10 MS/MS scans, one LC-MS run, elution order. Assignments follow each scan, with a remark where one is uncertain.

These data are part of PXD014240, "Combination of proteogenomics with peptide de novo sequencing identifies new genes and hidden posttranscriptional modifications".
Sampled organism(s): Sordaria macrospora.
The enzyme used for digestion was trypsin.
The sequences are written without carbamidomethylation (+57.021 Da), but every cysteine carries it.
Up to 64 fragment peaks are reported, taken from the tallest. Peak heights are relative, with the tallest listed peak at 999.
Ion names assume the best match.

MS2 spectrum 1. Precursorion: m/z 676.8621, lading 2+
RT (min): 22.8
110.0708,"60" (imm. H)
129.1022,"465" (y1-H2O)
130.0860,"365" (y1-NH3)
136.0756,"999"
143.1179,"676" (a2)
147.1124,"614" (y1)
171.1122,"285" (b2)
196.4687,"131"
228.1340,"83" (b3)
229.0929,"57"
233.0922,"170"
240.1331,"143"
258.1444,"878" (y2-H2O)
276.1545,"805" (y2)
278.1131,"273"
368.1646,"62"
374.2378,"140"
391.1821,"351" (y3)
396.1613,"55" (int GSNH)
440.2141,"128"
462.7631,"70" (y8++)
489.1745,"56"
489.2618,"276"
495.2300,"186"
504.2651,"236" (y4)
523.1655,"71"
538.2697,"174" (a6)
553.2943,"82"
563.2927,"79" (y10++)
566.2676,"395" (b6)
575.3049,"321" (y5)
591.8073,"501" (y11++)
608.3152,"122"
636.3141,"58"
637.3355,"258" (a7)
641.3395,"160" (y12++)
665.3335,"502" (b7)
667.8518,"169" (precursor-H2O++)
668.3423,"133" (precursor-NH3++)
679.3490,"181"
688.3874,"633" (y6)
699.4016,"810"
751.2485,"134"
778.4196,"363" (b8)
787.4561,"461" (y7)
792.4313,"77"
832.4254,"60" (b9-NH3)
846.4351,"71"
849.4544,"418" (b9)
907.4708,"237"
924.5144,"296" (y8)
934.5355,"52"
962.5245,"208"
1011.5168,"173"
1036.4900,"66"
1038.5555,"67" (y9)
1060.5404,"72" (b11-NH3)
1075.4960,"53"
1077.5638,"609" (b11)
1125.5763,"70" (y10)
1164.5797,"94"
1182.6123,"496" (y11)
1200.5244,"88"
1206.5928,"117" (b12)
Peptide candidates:
#1 AVGSNHVLALDEK (99%)
From protein: RCC1-like domain-containing protein (SMACR_00722, A0A8S9A1E7)
Stretches of unproven order: none

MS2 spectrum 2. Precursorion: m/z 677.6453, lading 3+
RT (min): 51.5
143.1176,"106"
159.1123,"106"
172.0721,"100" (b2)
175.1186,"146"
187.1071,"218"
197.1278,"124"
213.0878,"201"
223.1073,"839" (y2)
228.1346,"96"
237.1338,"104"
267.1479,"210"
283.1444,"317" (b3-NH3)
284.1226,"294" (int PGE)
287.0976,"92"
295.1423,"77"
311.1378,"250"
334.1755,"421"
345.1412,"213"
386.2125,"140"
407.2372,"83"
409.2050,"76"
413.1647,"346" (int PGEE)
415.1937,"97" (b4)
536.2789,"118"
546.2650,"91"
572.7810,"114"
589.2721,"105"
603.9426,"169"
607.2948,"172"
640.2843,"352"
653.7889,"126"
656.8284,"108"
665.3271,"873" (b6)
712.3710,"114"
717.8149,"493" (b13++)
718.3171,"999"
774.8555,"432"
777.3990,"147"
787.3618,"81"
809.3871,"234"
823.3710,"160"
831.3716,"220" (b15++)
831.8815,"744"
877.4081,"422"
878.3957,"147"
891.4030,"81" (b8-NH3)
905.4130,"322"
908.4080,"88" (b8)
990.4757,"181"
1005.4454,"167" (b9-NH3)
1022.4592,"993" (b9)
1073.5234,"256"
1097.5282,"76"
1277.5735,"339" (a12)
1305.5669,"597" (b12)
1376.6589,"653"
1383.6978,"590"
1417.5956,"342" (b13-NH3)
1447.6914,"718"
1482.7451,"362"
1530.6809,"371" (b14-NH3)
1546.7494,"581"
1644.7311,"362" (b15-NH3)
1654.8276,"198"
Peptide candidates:
#1 NGKDIHENNPGEELNFFG (99%)
From protein: Pyrroloquinoline quinone-dependent pyranose dehydrogenase beta-propeller domain-containing protein (SMACR_09305, A0A8S8ZWW0)
Stretches of unproven order: N1-G2, K3-D4, I5-H6, E7-N8, P10-E12, L14-N15, F17-G18

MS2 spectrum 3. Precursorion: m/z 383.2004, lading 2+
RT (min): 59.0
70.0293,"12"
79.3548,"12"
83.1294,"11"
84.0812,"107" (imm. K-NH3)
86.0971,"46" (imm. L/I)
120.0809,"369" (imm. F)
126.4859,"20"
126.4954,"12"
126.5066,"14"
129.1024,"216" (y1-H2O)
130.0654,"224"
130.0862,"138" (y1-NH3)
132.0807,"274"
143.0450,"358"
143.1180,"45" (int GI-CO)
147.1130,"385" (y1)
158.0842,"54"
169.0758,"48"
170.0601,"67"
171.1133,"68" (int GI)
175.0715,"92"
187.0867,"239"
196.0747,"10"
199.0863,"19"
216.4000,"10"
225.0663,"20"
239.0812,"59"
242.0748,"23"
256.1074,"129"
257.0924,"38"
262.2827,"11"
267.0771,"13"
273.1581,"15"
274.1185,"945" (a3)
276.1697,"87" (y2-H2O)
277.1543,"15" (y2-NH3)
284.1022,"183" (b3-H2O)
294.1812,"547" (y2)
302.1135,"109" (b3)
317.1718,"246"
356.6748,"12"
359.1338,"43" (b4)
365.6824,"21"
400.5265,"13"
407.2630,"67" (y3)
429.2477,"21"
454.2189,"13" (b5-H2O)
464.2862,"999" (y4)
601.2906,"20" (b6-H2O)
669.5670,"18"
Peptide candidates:
#1 M[+15.9949]PGGIFK (85%)
From protein: DUF1996 domain-containing protein (SMACR_08371, A0A8S8ZPN9)
Stretches of unproven order: M1-G3

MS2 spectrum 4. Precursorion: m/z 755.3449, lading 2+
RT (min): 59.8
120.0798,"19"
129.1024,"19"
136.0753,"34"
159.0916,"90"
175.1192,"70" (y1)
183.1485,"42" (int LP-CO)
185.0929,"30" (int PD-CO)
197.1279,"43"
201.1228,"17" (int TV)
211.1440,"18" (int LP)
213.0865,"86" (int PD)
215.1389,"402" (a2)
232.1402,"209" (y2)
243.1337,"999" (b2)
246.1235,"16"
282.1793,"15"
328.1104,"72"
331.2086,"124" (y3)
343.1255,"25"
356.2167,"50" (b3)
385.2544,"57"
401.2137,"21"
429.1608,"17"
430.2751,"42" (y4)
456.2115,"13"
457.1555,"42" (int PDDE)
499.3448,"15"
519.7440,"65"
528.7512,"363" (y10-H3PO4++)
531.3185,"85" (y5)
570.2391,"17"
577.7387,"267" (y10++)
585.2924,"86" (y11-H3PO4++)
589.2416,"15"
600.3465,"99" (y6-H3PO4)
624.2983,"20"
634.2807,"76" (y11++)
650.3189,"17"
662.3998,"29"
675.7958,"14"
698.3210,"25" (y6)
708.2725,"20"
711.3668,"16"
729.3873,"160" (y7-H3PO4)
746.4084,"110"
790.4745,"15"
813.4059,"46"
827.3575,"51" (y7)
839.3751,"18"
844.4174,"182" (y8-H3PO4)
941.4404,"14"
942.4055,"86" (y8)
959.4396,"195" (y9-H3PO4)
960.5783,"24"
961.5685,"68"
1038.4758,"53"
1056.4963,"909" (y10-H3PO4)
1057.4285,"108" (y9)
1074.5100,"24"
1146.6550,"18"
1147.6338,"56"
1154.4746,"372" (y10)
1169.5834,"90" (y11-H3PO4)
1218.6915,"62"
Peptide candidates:
#1 LELPDDES[+79.9663]TVVGR (95%)
From protein: Uncharacterized protein (SMACR_04566, A0A8S9A3H8)
Stretches of unproven order: L1-E2

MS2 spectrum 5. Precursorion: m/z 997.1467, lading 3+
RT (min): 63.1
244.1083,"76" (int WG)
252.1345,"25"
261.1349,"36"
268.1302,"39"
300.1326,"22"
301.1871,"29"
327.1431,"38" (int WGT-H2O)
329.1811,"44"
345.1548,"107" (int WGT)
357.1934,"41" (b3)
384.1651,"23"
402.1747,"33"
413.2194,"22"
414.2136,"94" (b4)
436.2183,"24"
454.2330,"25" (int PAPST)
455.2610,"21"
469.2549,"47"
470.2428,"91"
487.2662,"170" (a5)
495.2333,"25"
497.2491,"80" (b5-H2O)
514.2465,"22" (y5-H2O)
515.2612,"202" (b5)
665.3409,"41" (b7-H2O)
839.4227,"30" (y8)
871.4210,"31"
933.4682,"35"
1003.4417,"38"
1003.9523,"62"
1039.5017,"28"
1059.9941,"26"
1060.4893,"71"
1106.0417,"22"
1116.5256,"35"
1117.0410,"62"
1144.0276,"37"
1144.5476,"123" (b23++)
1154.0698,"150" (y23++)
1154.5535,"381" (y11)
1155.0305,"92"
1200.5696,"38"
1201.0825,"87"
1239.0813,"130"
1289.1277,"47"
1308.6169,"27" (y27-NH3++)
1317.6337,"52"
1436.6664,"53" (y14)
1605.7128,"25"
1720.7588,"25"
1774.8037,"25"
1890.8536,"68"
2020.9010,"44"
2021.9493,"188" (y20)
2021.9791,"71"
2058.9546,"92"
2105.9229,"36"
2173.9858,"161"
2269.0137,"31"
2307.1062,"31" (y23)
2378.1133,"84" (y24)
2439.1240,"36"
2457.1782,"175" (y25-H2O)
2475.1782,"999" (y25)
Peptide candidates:
#1 GIWGTPAPSTPTSGSRPANSNNHGLDDLLG (90%)
From protein: ENTH domain-containing protein (SMACR_01405, A0A8S8ZQG7)
Stretches of unproven order: G1-W3, P8-T10, P11-R16, P17-N19, S20-N22, G24-G30

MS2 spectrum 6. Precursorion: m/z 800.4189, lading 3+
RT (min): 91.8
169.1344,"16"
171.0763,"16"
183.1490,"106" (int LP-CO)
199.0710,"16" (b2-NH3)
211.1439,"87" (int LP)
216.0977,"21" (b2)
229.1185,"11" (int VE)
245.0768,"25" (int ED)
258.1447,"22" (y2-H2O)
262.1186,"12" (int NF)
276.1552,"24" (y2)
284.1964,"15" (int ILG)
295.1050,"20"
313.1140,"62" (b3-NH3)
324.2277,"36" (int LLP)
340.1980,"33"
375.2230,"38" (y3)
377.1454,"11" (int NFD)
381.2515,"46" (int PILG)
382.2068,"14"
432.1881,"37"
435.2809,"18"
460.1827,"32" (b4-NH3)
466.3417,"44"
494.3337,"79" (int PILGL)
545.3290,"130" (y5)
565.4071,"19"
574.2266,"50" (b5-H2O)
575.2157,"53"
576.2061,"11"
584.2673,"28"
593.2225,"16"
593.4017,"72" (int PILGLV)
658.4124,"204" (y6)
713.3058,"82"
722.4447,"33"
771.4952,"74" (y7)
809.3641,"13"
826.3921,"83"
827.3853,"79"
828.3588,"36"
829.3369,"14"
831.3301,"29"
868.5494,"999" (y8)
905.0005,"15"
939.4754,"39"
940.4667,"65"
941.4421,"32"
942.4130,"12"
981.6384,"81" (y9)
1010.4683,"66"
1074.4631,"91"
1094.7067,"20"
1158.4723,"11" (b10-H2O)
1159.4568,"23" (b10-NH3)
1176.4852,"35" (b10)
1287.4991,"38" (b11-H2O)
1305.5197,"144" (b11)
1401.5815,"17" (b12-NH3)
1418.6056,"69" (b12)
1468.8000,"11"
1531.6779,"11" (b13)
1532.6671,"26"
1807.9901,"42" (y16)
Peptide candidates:
#1 QSNFDPN[+0.9840]KEDELLPILGLVEK (75%)
#2 QSN[+0.9840]FDPNKEDELLPILGLVEK (5%)
The fragments leave the site open.

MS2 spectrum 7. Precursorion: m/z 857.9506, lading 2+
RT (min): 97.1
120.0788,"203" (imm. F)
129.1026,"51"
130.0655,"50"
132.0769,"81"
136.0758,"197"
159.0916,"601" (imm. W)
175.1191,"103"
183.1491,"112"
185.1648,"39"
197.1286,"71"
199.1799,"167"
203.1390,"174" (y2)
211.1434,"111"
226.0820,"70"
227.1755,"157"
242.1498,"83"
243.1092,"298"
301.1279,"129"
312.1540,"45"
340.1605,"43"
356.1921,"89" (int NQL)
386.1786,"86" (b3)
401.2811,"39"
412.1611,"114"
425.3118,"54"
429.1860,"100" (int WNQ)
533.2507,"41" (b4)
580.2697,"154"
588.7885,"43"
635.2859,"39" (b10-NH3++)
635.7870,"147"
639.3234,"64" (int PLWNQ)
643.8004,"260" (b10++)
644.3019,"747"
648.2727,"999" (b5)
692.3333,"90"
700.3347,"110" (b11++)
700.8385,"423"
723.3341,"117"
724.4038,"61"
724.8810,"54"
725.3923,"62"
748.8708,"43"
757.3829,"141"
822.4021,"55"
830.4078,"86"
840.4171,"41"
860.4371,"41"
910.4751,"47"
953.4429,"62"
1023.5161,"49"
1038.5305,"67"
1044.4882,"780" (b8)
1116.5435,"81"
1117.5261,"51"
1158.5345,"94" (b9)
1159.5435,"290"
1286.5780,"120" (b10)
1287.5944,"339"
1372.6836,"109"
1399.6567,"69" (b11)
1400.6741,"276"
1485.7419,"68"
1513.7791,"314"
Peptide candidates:
#1 RNDFDPLWNQLLIA (99%)
From protein: Proteasome subunit beta (SMACR_00313, A0A8S9A878)
Stretches of unproven order: R1-D3, P6-W8, I13-A14

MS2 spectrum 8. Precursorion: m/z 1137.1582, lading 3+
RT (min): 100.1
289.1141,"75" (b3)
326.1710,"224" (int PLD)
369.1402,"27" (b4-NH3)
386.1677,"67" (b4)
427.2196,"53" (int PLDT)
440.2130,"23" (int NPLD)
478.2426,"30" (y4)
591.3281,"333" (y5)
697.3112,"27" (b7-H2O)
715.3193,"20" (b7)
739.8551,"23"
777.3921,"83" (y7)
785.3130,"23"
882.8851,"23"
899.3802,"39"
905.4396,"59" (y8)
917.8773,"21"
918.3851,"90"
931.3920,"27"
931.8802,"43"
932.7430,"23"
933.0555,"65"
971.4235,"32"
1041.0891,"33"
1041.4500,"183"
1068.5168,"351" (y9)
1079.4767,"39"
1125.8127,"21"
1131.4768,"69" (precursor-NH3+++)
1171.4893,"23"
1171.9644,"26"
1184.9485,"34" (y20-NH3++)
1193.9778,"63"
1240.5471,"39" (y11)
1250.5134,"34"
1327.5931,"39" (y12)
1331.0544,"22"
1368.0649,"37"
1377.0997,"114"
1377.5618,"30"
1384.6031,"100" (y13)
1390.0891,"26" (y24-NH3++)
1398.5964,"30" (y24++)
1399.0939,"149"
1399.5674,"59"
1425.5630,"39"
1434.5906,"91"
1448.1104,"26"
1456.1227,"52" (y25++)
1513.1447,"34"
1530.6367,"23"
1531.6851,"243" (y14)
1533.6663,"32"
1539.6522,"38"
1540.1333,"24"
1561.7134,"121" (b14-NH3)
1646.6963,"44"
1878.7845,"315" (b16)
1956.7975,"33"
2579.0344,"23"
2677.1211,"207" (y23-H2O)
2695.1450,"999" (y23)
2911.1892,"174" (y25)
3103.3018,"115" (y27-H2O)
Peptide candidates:
#1 SSNPLDTPVINYNYFDFGSGDYQADLTAMR, carrying a calcium ion in place of two protons (+37.947 Da) at an undetermined site (40%)

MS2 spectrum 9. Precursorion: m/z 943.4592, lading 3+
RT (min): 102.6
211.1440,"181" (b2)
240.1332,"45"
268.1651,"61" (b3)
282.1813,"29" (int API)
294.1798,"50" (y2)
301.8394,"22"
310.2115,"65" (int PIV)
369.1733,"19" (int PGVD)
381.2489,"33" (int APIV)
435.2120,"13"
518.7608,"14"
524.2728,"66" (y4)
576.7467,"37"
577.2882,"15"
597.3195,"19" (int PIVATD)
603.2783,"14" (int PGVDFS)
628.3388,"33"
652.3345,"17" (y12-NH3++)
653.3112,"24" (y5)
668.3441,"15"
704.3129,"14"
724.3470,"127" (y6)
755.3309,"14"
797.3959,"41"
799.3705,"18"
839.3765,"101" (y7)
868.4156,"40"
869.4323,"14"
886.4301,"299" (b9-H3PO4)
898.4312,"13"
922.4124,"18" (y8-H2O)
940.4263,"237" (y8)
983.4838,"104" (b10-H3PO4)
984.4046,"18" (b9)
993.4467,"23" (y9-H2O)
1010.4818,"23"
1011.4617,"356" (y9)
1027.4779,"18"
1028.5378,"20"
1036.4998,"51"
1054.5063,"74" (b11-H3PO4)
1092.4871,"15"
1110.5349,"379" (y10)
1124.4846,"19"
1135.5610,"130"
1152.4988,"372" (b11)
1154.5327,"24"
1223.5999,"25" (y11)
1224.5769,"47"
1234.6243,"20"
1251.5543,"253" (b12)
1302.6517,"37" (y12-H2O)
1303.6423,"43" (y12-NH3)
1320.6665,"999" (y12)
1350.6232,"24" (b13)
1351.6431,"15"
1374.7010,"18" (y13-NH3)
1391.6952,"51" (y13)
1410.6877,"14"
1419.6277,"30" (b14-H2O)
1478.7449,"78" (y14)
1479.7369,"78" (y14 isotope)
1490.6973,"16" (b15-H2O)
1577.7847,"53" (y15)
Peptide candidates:
#1 IPGVDFSTS[+79.9663]PAVVSAPIVATDAETEFK (50%)
#2 IPGVDFS[+79.9663]TSPAVVSAPIVATDAETEFK (30%)
#3 IPGVDFST[+79.9663]SPAVVSAPIVATDAETEFK (10%)
The fragments leave the site open.
From protein: Uncharacterized protein (SMACR_06292, A0A8S8ZWH9)

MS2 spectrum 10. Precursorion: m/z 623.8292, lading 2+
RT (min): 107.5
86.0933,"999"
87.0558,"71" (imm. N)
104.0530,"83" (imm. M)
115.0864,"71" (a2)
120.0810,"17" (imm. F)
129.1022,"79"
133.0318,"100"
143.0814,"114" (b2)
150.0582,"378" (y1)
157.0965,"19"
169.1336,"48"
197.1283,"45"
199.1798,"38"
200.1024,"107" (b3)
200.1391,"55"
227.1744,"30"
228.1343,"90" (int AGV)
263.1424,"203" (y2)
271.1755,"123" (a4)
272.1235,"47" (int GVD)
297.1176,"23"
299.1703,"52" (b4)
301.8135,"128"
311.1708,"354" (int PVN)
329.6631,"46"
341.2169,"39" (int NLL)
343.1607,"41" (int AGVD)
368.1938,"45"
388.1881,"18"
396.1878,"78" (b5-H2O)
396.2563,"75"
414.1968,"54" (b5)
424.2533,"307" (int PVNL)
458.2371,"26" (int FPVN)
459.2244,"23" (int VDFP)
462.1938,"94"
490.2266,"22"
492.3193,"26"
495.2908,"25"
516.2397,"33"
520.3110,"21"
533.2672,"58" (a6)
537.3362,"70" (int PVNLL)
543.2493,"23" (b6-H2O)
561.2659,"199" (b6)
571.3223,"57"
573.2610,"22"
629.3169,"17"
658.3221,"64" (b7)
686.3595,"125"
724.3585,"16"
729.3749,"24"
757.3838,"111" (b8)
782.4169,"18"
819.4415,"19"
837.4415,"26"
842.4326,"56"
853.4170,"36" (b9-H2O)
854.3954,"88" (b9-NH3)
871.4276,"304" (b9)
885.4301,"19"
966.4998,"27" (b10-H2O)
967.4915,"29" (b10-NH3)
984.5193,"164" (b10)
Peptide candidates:
#1 AAGVDFPVNLLM (99%)
From protein: Peptidase M20 dimerisation domain-containing protein (SMACR_06937, A0A8S8ZS56)
Stretches of unproven order: none